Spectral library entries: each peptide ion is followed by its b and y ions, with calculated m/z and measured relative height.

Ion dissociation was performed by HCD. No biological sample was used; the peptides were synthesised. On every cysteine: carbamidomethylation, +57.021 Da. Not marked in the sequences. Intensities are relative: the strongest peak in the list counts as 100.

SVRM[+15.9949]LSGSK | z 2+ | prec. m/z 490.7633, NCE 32
- 147.1128 | 100 y1
- 187.1077 | 17 b2
- 234.1448 | 39 y2
- 291.1663 | 28 y3
- 343.2088 | 17 b3
- 378.1983 | 24 y4
- 397.7131 | 4 y7(2+)
- 603.3283 | 14 b5
- 690.3604 | 20 b6
- 747.3818 | 28 b7
- 794.4189 | 10 y7
- 834.4138 | 33 b8

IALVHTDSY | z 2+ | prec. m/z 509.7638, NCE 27
- 182.0812 | 29 y1
- 185.1284 | 58 b2
- 269.1132 | 14 y2
- 298.2125 | 7 b3
- 375.7109 | 2 b7(2+)
- 397.2809 | 1 b4
- 417.7032 | 3 y7(2+)
- 419.2269 | 2 b8(2+)
- 485.1878 | 2 y4
- 534.3398 | 4 b5
- 622.2467 | 37 y5
- 635.3875 | 1 b6
- 721.3151 | 23 y6
- 750.4145 | 12 b7
- 834.3992 | 100 y7
- 837.4465 | 17 b8
- 905.4363 | 91 y8

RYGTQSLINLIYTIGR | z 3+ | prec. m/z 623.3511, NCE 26
- 175.1190 | 2 y1
- 232.1404 | 6 y2
- 305.1714 | 3 y5(2+)
- 345.2245 | 6 y3
- 347.1694 | 5 b6(2+)
- 361.7134 | 2 y6(2+)
- 403.7114 | 10 b7(2+)
- 446.2722 | 21 y4
- 460.2534 | 13 b8(2+)
- 478.2408 | 2 b4
- 517.2749 | 18 b9(2+)
- 573.8170 | 49 b10(2+)
- 606.2994 | 5 b5
- 609.3355 | 100 y5
- 630.3589 | 3 b11(2+)
- 693.3315 | 16 b6
- 722.4196 | 55 y6
- 806.4155 | 45 b7
- 835.5036 | 14 y7
- 919.4996 | 21 b8
- 949.5466 | 37 y8
- 1033.5425 | 26 b9
- 1062.6306 | 8 y9
- 1146.6266 | 18 b10
- 1259.7107 | 3 b11

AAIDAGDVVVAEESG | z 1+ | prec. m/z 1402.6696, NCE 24
- 371.1925 | 5 b4
- 442.2296 | 6 b5
- 591.2620 | 6 y6
- 614.2780 | 8 b7
- 690.3304 | 17 y7
- 713.3464 | 64 b8
- 789.3989 | 6 y8
- 812.4149 | 99 b9
- 911.4833 | 100 b10
- 982.5204 | 44 b11
- 1032.4844 | 6 y11
- 1111.5630 | 42 b12
- 1240.6056 | 47 b13
- 1327.6376 | 30 b14

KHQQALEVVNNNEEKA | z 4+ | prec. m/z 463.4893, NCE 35
- 197.6135 | 2 b3(2+)
- 218.1499 | 30 y2
- 266.1612 | 6 b2
- 297.1613 | 11 b5(2+)
- 347.1925 | 19 y3
- 353.7034 | 25 b6(2+)
- 394.2197 | 6 b3
- 418.2247 | 100 b7(2+)
- 421.2264 | 6 b11(3+)
- 459.2408 | 14 b12(3+)
- 467.7589 | 62 b8(2+)
- 476.2351 | 16 y4
- 517.2931 | 11 b9(2+)
- 522.2783 | 6 b4
- 574.3146 | 5 b10(2+)
- 590.2780 | 14 y5
- 593.3154 | 17 b5
- 704.3210 | 10 y6
- 706.3995 | 17 b6
- 835.4421 | 56 b7
- 934.5105 | 22 b8
- 1033.5789 | 4 b9

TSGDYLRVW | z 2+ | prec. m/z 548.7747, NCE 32
- 189.0870 | 25 b2
- 205.0972 | 11 y1
- 304.1656 | 4 y2
- 361.1354 | 6 b4
- 368.7107 | 2 y5(2+)
- 460.2667 | 19 y3
- 524.1987 | 1 b5
- 573.3508 | 29 y4
- 736.4141 | 46 y5
- 793.3839 | 8 b7
- 851.4410 | 23 y6
- 892.4523 | 3 b8
- 908.4625 | 100 y7
- 995.4945 | 28 y8

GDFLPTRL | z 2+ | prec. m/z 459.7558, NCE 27
- 132.1019 | 1 y1
- 173.0557 | 2 b2
- 243.6554 | 5 y4(2+)
- 320.1241 | 24 b3
- 389.2507 | 1 y3
- 433.2082 | 1 b4
- 486.3035 | 100 y4
- 599.3875 | 15 y5
- 746.4559 | 6 y6

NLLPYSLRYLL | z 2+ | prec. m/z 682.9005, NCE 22
- 228.1343 | 25 b2
- 245.1860 | 2 y2
- 341.2183 | 41 b3
- 512.7949 | 16 y8(2+)
- 560.8111 | 2 b9(2+)
- 569.3370 | 13 y9(2+)
- 617.3531 | 5 b10(2+)
- 764.4665 | 2 y6
- 927.5298 | 2 y7
- 1024.5826 | 100 y8
- 1120.6150 | 2 b9
- 1137.6666 | 9 y9

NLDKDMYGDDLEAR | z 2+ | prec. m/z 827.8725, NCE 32
- 175.1190 | 20 y1
- 228.1343 | 52 b2
- 246.1561 | 36 y2
- 343.1612 | 14 b3
- 375.1987 | 5 y3
- 471.2562 | 3 b4
- 488.2827 | 34 y4
- 586.2831 | 27 b5
- 603.3097 | 34 y5
- 656.7955 | 36 y11(2+)
- 705.2981 | 3 b12(2+)
- 714.3090 | 31 y12(2+)
- 717.3236 | 14 b6
- 718.3366 | 9 y6
- 770.8510 | 9 y13(2+)
- 775.3581 | 68 y7
- 880.3869 | 6 b7
- 938.4214 | 72 y8
- 1052.4353 | 5 b9
- 1069.4619 | 68 y9
- 1167.4623 | 8 b10
- 1184.4888 | 100 y10
- 1312.5837 | 22 y11
- 1409.5890 | 3 b12
- 1427.6107 | 31 y12

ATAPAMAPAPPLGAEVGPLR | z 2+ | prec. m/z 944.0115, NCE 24
- 341.1819 | 1 b4
- 412.2191 | 4 b5
- 442.2773 | 2 y4
- 543.2595 | 12 b6
- 553.3218 | 6 y11(2+)
- 614.2966 | 18 b7
- 637.3668 | 5 y13(2+)
- 672.8853 | 5 y14(2+)
- 782.3865 | 7 b9
- 798.4468 | 2 y8
- 822.4505 | 39 y17(2+)
- 857.9691 | 7 y18(2+)
- 1008.5837 | 2 y10
- 1105.6365 | 26 y11
- 1176.6736 | 3 y12
- 1273.7263 | 100 y13
- 1344.7634 | 17 y14
- 1475.8040 | 5 y15

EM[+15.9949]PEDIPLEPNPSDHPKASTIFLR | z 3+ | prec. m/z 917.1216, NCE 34
- 175.1190 | 28 y1
- 277.0853 | 31 b2
- 288.2030 | 5 y2
- 374.1380 | 4 b3
- 435.2714 | 4 y3
- 516.8137 | 9 y9(2+)
- 585.3431 | 11 y10(2+)
- 618.2076 | 4 b5
- 731.2916 | 6 b6
- 734.8990 | 47 y13(2+)
- 736.4352 | 10 y6
- 791.9205 | 8 y14(2+)
- 807.4723 | 15 y7
- 840.4468 | 100 y15(2+)
- 904.9681 | 8 y16(2+)
- 935.5673 | 7 y8
- 961.5101 | 5 y17(2+)
- 1010.0366 | 70 y18(2+)
- 1032.6200 | 77 y9
- 1066.5786 | 4 y19(2+)
- 1124.0920 | 3 y20(2+)
- 1169.6790 | 56 y10
- 1237.1398 | 4 y22(2+)
- 1371.7379 | 4 y12
- 1468.7906 | 24 y13
- 1679.8864 | 15 y15